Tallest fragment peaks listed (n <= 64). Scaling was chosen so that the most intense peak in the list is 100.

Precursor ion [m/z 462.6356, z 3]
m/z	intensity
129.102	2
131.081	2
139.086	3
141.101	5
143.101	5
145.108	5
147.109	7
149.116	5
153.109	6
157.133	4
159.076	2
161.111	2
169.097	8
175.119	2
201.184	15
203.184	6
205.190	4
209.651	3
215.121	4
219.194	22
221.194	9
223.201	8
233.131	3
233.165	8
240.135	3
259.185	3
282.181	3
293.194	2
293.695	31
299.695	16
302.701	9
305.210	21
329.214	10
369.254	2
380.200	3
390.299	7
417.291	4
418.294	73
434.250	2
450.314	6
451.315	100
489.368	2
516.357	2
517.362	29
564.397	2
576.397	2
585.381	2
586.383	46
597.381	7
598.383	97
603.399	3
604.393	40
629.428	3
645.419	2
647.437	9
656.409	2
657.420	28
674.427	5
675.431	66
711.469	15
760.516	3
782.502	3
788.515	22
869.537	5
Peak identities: 451.315: y1+, 598.383: y2+, 299.695: y2++, 711.469: y3+, 782.502: y4+, 869.537: y5+, 418.294: b1+, 517.362: b2+, 604.393: b3+, 675.431: b4+, 788.515: b5+, 586.383: b3-H2O+, 657.420: b4-H2O+, 390.299: a1+, 489.368: a2+, 576.397: a3+, 647.437: a4+, 760.516: a5+, 131.081: internal SA-CO, 159.076: internal SA, 305.210: tag ion
Top candidate: (itraq8)-IVSALFK(itraq8) 0.99
Mods: an iTRAQ 8-plex tag on the N-terminus and an iTRAQ 8-plex tag on K7; Formula: C52[13C]14H112N14[15N]2O15; Mass error: -3.9 ppm; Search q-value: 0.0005; Species: Phaeodactylum tricornutum; Precursor neutral mass: 1384.885 Da

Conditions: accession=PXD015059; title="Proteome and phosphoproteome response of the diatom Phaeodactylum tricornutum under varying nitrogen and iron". Taxon: Phaeodactylum tricornutum. The sample: material: cells. Digestion was done with trypsin. Instrument | LTQ Orbitrap Velos.